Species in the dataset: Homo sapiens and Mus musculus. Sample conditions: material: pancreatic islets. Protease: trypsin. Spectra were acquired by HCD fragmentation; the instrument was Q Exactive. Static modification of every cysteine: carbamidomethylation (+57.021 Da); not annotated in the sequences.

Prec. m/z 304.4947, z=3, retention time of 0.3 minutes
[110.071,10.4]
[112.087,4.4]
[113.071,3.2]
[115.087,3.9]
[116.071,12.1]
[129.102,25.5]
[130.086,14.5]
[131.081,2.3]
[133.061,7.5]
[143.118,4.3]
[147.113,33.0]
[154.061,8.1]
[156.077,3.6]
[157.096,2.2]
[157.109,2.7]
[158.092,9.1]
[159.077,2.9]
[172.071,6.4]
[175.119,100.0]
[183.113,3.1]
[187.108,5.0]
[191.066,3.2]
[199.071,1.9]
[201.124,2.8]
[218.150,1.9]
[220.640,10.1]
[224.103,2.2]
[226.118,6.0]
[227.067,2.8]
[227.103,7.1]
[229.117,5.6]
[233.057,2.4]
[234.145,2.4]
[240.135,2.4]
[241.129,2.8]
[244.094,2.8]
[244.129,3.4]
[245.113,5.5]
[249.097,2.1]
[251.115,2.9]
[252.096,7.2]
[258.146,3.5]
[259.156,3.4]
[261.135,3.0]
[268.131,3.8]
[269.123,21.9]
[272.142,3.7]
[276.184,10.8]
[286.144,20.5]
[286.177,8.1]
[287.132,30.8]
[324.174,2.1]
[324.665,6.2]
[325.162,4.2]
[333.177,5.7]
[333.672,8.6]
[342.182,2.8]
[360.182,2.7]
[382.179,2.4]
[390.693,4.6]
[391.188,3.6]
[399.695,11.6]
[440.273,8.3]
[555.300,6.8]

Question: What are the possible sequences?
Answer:
1. LDQDHKR (prob. 0.95)

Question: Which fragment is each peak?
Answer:
| m/z | ion |
|---|---|
| 175.119 | y(1) |
| 440.273 | y(3) |
| 220.640 | y(3)²⁺ |
| 555.300 | y(4) |
| 342.182 | y(5)²⁺ |
| 399.695 | y(6)²⁺ |
| 229.117 | b(2) |
| 157.109 | y(1)-H2O |
| 158.092 | y(1)-NH3 |
| 333.177 | y(5)-H2O²⁺ |
| 333.672 | y(5)-NH3²⁺ |
| 390.693 | y(6)-H2O²⁺ |
| 391.188 | y(6)-NH3²⁺ |
| 360.182 | b(6)-H2O²⁺ |
| 201.124 | a(2) |
| 110.071 | imm H |
| 112.087 | imm R-NH3 |

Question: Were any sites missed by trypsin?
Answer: The count is 1, after K6.

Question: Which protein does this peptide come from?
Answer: DnaJ homolog subfamily C member 3 (DNAJC3, Q13217, Homo sapiens), residues 251 to 257; it is shared, with other genes numbering 1.